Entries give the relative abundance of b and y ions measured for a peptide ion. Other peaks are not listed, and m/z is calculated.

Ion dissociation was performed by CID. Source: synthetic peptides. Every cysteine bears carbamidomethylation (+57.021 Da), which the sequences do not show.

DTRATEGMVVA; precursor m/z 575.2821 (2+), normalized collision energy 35
189.123 (5) [y2] 217.082 (1) [b2] 273.138 (1) [b5++] 288.192 (8) [y3] 366.170 (1) [b7++] 373.183 (1) [b3] 419.232 (3) [y4] 431.690 (2) [b8++]
444.220 (3) [b4] 467.245 (3) [y9++] 476.254 (2) [y5] 481.224 (28) [b9++] 517.769 (14) [y10++] 530.758 (100) [b10++] 545.268 (3) [b5] 605.296 (1) [y6]
674.310 (2) [b6] 706.344 (2) [y7] 731.332 (4) [b7] 777.381 (1) [y8] 862.372 (13) [b8] 933.482 (3) [y9] 961.441 (28) [b9] 1060.509 (1) [b10]

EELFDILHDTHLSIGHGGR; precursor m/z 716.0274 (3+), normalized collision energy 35
213.614 (1) [y4++] 232.140 (1) [y2] 242.125 (1) [y5++] 259.092 (5) [b2] 289.162 (5) [y3] 342.183 (2) [y7++] 372.177 (5) [b3] 398.725 (5) [y8++]
426.221 (13) [y4] 467.254 (8) [y9++] 483.242 (46) [y5] 499.253 (1) [b8++] 517.778 (81) [y10++] 519.245 (2) [b4] 575.292 (26) [y11++] 596.326 (22) [y6]
607.290 (2) [b10++] 634.272 (9) [b5] 643.821 (78) [y12++] 675.820 (23) [b11++] 683.358 (69) [y7] 700.363 (90) [y13++] 732.362 (16) [b12++] 747.356 (7) [b6]
756.905 (46) [y14++] 775.878 (11) [b13++] 796.442 (28) [y8] 814.419 (100) [y15++] 832.420 (6) [b14++] 860.440 (6) [b7] 860.931 (6) [b15++] 887.953 (81) [y16++]
929.460 (8) [b16++] 933.501 (4) [y9] 944.495 (58) [y17++] 957.971 (2) [b17++] 986.482 (6) [b18++] 997.499 (7) [b8] 1009.016 (3) [y18++] 1034.549 (4) [y10]
1112.526 (17) [b9] 1149.576 (3) [y11] 1213.573 (3) [b10] 1286.635 (2) [y12] 1350.632 (2) [b11] 1399.719 (1) [y13] 1720.854 (1) [b15]

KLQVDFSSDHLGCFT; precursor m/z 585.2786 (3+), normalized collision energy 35
185.626 (1) [b3++] 235.160 (1) [b4++] 242.186 (2) [b2] 267.134 (3) [y2] 292.674 (1) [b5++] 366.208 (1) [b6++] 367.668 (1) [y6++] 370.245 (1) [b3]
409.724 (2) [b7++] 425.182 (1) [y7++] 427.165 (1) [y3] 453.240 (1) [b8++] 468.698 (1) [y8++] 469.313 (1) [b4] 484.186 (1) [y4] 510.753 (1) [b9++]
512.214 (2) [y9++] 584.340 (1) [b5] 585.748 (1) [y10++] 597.270 (1) [y5] 635.825 (4) [b11++] 643.261 (1) [y11++] 664.336 (4) [b12++] 692.796 (1) [y12++]
731.409 (2) [b6] 734.329 (1) [y6] 744.351 (28) [b13++] 756.825 (1) [y13++] 818.441 (100) [b7] 849.356 (1) [y7] 905.473 (1) [b8] 936.388 (1) [y8]
1020.500 (3) [b9] 1023.420 (1) [y9] 1157.559 (1) [b10] 1170.488 (1) [y10] 1270.643 (1) [b11] 1285.515 (1) [y11] 1327.664 (1) [b12]

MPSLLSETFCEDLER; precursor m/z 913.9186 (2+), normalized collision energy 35
304.162 (3) [y2] 316.133 (3) [b3] 417.246 (10) [y3] 429.217 (7) [b4] 532.273 (10) [y4] 535.235 (1) [y8++] 542.301 (15) [b5] 629.333 (7) [b6]
643.272 (3) [y10++] 661.315 (13) [y5] 699.814 (2) [y11++] 756.356 (5) [y12++] 758.375 (15) [b7] 799.872 (6) [y13++] 821.346 (33) [y6] 848.398 (30) [y14++]
859.423 (10) [b8] 968.414 (33) [y7] 1006.491 (4) [b9] 1069.462 (49) [y8] 1166.522 (4) [b10] 1198.505 (32) [y9] 1285.536 (100) [y10] 1295.565 (4) [b11]
1398.621 (31) [y11] 1410.592 (6) [b12] 1511.705 (7) [y12] 1523.676 (3) [b13] 1598.737 (5) [y13] 1652.718 (5) [b14] 1695.789 (1) [y14]

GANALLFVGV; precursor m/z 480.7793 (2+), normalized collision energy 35
175.108 (4) [y2] 243.109 (4) [b3] 274.176 (5) [y3] 314.146 (3) [b4] 421.245 (100) [y4] 427.230 (43) [b5] 534.329 (62) [y5] 540.314 (93) [b6]
647.413 (2) [y6] 687.382 (4) [b7] 718.450 (2) [y7] 786.451 (5) [b8] 832.493 (1) [y8] 843.472 (7) [b9]

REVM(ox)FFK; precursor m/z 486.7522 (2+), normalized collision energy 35
147.113 (11) [y1] 266.631 (4) [b4++] 286.151 (5) [b2] 294.181 (20) [y2] 340.165 (4) [b5++] 385.219 (10) [b3] 413.699 (1) [b6++] 441.250 (23) [y3]
532.255 (50) [b4] 588.285 (4) [y4] 679.323 (92) [b5] 687.353 (6) [y5] 816.396 (7) [y6] 826.392 (100) [b6]

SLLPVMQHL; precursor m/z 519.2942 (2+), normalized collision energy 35
201.123 (23) [b2] 269.161 (12) [y2] 314.168 (34) [y5++] 314.207 (34) [b3] 362.694 (19) [y6++] 397.219 (2) [y3] 411.260 (1) [b4] 419.236 (38) [y7++]
453.747 (7) [b8++] 475.778 (1) [y8++] 510.329 (9) [b5] 528.260 (2) [y4] 627.328 (1) [y5] 641.369 (1) [b6] 724.381 (100) [y6] 769.428 (1) [b7]
837.465 (13) [y7] 906.487 (1) [b8]